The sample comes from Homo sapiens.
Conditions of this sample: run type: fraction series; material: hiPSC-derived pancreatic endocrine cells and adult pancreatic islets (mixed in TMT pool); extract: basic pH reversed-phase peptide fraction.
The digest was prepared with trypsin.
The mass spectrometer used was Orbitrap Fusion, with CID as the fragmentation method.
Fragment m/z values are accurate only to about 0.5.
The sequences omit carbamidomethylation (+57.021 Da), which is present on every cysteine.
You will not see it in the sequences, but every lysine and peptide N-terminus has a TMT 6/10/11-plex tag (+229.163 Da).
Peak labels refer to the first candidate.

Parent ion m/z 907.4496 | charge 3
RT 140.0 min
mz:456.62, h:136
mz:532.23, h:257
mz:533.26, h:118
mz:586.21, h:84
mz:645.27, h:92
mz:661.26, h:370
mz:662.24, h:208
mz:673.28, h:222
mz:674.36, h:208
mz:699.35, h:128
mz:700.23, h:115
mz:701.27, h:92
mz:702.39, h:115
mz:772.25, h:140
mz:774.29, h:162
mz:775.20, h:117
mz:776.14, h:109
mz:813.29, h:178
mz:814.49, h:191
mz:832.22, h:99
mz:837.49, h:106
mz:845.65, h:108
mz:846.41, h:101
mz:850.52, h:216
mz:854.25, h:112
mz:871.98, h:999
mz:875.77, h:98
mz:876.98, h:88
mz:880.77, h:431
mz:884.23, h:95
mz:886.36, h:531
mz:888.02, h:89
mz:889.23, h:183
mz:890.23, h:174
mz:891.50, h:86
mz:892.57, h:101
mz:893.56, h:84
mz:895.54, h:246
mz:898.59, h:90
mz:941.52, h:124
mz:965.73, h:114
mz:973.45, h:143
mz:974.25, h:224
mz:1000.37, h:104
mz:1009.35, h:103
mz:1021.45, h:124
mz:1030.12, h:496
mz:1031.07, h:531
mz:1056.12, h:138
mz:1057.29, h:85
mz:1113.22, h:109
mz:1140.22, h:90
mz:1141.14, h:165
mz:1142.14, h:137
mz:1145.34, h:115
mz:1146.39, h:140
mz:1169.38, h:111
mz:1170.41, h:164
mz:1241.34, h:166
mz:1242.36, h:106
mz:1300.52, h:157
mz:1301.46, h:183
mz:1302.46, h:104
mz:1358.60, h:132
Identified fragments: 532.23: y4, 661.26: y5 +E, 774.29: y6 +I, 832.22: y13 2+, 813.29: b5, 1169.38: b8 +DQL, 1300.52: b9 +M, 973.45: b14 2+, 1030.12: b15 2+ +I, 533.26: y4 M+1, 662.24: y5 M+1
Possible peptides:
* INNEIDQLMNQM(ox)QQIETQQR at M+1 (about even, 50%)
* INN(deam)EIDQLMNQM(ox)QQIETQQR (less likely, 5%)
* IN(deam)NEIDQLMNQM(ox)QQIETQQR (less likely, 5%)
* something else (about even, 40%)
Measured neutral mass: 2719.327 Da (M+1 peak)